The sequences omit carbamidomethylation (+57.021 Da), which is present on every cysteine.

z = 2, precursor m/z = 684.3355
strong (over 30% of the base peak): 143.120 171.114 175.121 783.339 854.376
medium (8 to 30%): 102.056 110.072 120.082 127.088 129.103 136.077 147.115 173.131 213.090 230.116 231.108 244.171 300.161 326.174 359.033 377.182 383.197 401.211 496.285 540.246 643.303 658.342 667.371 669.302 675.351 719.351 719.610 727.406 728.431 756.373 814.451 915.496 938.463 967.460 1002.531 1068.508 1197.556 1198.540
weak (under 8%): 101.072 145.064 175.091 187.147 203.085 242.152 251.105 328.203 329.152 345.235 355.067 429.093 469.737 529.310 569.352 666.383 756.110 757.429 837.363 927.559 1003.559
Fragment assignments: 175.12 is y1 +R, 377.18 is y3 +SD, 540.25 is y4 +Y, 669.30 is y5 +E, 783.34 is y6 +N, 854.38 is y7 +A, 967.46 is y8 +I, 1068.51 is y9 +T, 1197.56 is y10 +E, 171.11 is b2 +GI, 300.16 is b3 +E, 401.21 is b4 +T, 837.36 is y7-NH3, 383.20 is b4-H2O, 496.29 is b5-H2O, 143.12 is a2, 251.11 is YS internal, 102.06 is immonium E, 136.08 is immonium Y
Putative peptide: GIETIANEYSDR (confident, 99%)
Mods: none | Molecular formula: C57H90N16O23 | Theoretical neutral mass: 1366.6365 Da | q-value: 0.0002

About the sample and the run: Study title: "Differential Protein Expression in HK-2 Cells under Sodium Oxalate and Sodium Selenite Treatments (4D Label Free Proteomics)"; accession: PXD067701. Material from Homo sapiens was analysed. Human proximal tubular HK-2 cells were exposed to sodium oxalate (with sodium selenite also studied) to investigate oxalate-induced injury and ferroptosis by label-free proteomics. These runs hold untreated HK-2 cells and sodium oxalate-treated cells, three replicates each. Experimental condition: strain: HK-2; material: cells. The sample was digested using trypsin. Spectra from Q Exactive, fragmentation method HCD.